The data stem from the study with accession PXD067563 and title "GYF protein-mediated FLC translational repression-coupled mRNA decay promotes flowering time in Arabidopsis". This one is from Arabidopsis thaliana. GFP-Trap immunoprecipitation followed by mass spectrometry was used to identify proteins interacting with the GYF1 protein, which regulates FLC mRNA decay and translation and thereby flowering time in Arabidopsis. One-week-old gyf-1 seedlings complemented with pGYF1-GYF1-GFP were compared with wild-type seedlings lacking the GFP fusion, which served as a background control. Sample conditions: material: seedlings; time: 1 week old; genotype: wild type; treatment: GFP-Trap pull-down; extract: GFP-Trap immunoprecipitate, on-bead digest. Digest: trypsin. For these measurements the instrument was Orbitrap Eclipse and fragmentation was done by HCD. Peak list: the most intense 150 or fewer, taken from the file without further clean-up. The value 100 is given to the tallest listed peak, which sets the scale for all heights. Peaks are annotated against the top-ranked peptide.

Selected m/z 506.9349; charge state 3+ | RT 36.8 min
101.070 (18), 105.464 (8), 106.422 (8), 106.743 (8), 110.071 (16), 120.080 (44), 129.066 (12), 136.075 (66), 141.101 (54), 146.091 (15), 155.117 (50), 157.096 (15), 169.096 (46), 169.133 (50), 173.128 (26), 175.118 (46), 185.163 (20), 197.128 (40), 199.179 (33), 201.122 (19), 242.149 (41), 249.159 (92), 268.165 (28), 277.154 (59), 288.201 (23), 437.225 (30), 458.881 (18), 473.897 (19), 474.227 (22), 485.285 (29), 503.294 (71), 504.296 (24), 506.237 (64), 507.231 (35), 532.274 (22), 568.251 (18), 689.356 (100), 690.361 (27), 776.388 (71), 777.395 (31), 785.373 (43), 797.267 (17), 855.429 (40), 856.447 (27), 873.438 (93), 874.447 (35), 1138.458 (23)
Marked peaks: imm(Q) at 101.070 | imm(Y) at 136.075 | y1 at 175.118 | internal-LQ at 242.149 | a2 at 249.159 | b2 at 277.154 | y2 at 288.201 | y8(2+) at 437.225 | y4-18 at 485.285 | y4 at 503.294 | y4 M+1 at 504.296 | y6 at 689.356 | y6 M+1 at 690.361 | y7 at 776.388 | y7 M+1 at 777.395 | y8-18 at 855.429 | y8 at 873.438 | y8 M+1 at 874.447
Proposed peptide: IYLQQPSGESQLR
Posterior probability: 0.99
Modifications: none
Share of listed intensity explained: 53%
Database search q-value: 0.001
Observed mass: 1517.783 Da